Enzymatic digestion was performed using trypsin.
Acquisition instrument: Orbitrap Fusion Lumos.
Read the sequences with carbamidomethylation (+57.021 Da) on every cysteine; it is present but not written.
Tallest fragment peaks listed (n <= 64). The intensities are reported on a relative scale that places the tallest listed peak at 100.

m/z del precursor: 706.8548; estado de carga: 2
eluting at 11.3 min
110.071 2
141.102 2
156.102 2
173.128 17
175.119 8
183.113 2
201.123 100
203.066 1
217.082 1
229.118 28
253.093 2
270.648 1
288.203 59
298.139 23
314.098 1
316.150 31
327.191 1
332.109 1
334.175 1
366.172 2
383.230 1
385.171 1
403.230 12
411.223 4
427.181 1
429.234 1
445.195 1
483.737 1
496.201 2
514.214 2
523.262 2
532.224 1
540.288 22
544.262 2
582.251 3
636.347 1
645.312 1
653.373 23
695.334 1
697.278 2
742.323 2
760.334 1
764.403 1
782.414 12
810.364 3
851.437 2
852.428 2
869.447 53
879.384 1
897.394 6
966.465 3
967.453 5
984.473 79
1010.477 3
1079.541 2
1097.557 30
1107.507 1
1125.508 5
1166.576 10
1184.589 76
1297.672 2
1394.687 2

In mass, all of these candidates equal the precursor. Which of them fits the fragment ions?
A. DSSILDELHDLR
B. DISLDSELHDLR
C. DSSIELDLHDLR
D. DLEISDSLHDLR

B, peptide DISLDSELHDLR.

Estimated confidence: confident
Ion assignments: 110.07 is imm(H); 175.12 is y1; 201.12 is a2; 203.07 is int DS; 217.08 is int SE; 229.12 is b2; 253.09 is int HD; 288.20 is y2; 298.14 is b3-H2O; 314.10 is int DSE-H2O; 316.15 is b3; 332.11 is int DSE; 403.23 is y3; 411.22 is b4-H2O; 429.23 is b4; 445.20 is int LDSE; 483.74 is y8-H2O 2+; 523.26 is y4-NH3; 540.29 is y4; 544.26 is b5; 636.35 is y5-NH3; 653.37 is y5; 742.32 is b7-H2O; 760.33 is b7; 764.40 is y6-H2O; 782.41 is y6; 851.44 is y7-H2O; 869.45 is y7; 966.47 is y8-H2O; 967.45 is y8-NH3; 984.47 is y8; 1010.48 is b9; 1079.54 is y9-H2O; 1097.56 is y9; 1125.51 is b10; 1166.58 is y10-H2O; 1184.59 is y10; 1297.67 is y11